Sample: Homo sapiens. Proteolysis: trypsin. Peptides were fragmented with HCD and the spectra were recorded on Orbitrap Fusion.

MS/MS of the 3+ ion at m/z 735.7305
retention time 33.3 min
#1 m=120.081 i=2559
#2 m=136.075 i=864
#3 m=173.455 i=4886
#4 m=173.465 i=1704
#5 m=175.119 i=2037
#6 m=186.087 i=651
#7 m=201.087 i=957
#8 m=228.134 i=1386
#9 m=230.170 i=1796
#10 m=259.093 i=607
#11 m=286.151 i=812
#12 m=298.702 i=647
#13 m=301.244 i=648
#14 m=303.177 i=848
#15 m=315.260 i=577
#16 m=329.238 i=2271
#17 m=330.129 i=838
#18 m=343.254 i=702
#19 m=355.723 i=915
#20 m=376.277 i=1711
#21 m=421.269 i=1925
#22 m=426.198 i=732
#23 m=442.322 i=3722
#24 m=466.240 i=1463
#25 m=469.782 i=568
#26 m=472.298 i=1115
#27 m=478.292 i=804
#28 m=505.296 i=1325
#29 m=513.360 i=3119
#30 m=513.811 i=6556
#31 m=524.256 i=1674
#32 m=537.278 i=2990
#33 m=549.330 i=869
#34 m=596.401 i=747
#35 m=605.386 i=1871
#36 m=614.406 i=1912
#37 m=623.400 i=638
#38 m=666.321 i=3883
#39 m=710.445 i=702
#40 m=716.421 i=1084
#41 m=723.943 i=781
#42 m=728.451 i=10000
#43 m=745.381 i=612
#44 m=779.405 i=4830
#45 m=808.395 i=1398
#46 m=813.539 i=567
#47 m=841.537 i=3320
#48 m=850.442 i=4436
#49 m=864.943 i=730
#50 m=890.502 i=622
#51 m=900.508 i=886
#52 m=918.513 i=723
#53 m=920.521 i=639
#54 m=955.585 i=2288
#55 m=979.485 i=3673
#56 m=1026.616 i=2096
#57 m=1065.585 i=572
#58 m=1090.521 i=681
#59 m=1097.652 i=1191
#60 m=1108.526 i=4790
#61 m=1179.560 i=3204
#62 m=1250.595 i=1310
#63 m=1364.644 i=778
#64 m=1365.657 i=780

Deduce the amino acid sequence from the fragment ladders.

For precursor m/z 735.7305 and charge 3+: neutral mass 2204.170 Da.

From the C-terminus, the y series, with water plus one proton (19.018) as its origin:
y1 175.119: +156.101 = R
y2 303.177: +128.058 = Q
y3 466.240: +163.063 = Y
y4 537.278: +71.038 = A
y5 666.321: +129.043 = E
y6 779.405: +113.084 = L/I
y7 850.442: +71.037 = A
y8 979.485: +129.043 = E
y9 1108.526: +129.041 = E
y10 1179.560: +71.034 = A
y11 1250.595: +71.035 = A
y12 1364.644: +114.049 = N
Between the last y ion and the whole peptide (MH+): 840.53 = a gap, not read here

Start at 1.007 (a proton) and follow the b series from the N-terminus:
b1 343.254: +342.247 = L/I with the terminal +229.16
b2 442.322: +99.068 = V
b3 513.360: +71.038 = A
b4 614.406: +101.046 = T
b5 728.451: +114.045 = N
b6 841.537: +113.086 = L/I
b7 955.585: +114.048 = N
b8 1026.616: +71.031 = A
b9 1097.652: +71.036 = A

(tmt)-IVATNLNAAEEALEAYQR, calculated mass 2204.164 Da, is the peptide that was matched. Caveat: nothing in these steps tells L from I.

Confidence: 0.99
Assignments:
- immonium Y, 136.075
- y1, 175.119
- int(NA), 186.087
- int(AE), 201.087
- int(NL), 228.134
- intact tag, 230.170
- int(EE), 259.093
- y2-NH3, 286.151
- y2, 303.177
- a1, 315.260
- int(AEE), 330.129
- b1, 343.254
- b2, 442.322
- y3, 466.240
- b3, 513.360
- y4, 537.278
- b4-H2O, 596.401
- b4, 614.406
- y5, 666.321
- b5-H2O, 710.445
- b5, 728.451
- y6, 779.405
- a6, 813.539
- b6, 841.537
- y7, 850.442
- b7, 955.585
- y8, 979.485
- b8, 1026.616
- y9-H2O, 1090.521
- b9, 1097.652
- y9, 1108.526
- y10, 1179.560
- y11, 1250.595
- y12, 1364.644
- y12 isotope, 1365.657